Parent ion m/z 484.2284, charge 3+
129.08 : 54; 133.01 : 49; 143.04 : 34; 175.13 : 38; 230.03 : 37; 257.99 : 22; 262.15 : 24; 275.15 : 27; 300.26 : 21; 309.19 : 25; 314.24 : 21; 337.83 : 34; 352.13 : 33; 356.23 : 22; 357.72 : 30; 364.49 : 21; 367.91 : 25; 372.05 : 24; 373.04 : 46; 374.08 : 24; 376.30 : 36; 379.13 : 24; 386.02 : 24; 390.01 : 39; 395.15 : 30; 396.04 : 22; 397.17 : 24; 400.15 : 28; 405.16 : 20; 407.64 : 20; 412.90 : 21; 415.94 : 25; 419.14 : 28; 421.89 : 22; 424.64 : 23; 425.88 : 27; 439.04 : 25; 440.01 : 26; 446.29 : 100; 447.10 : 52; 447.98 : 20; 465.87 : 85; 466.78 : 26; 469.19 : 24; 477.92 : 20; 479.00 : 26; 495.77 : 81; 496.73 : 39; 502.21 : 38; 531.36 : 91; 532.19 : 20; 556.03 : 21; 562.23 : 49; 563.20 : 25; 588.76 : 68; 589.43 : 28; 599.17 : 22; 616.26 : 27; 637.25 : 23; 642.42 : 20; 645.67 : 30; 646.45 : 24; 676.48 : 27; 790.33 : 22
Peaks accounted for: 133.01 a(1), 175.13 y(1), 275.15 b(2), 314.24 y(2)-17, 352.13 y(6)^2+, 372.05 b(3)-18, 390.01 b(3), 446.29 y(8)^2+, 495.77 y(9)^2+, 531.36 y(10)^2+, 588.76 y(11)^2+, 616.26 y(5), 790.33 y(7)
Possible identities:
#1 C(cam)NDAVTSSPSTRR, probability 99%
Modified residues: carbamidomethylation on C1
Molecular formula: C55H95N21O23S
Calculated mass: 1449.6630 Da
Mass error: +0.2 ppm
Share of listed intensity explained: 30%
Bond coverage: 8 of 12
Neutral mass: 1449.663 Da
Stretches of unproven order: C1-N2, P9-R12

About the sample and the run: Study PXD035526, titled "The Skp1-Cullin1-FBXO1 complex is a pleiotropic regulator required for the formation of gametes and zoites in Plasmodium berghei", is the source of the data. Sample origin: Plasmodium berghei anka. Formaldehyde-fixed parasites lysed in RIPA, anti-HA magnetic bead immunoprecipitation, on-bead urea reduction/alkylation and trypsin digestion, C18 desalting; nanoLC-ESI-MS/MS DDA on Q Exactive Plus or Orbitrap Fusion Lumos, 90 min C18 gradient. Low-resolution MS/MS; allow 0.5 m/z on fragment masses.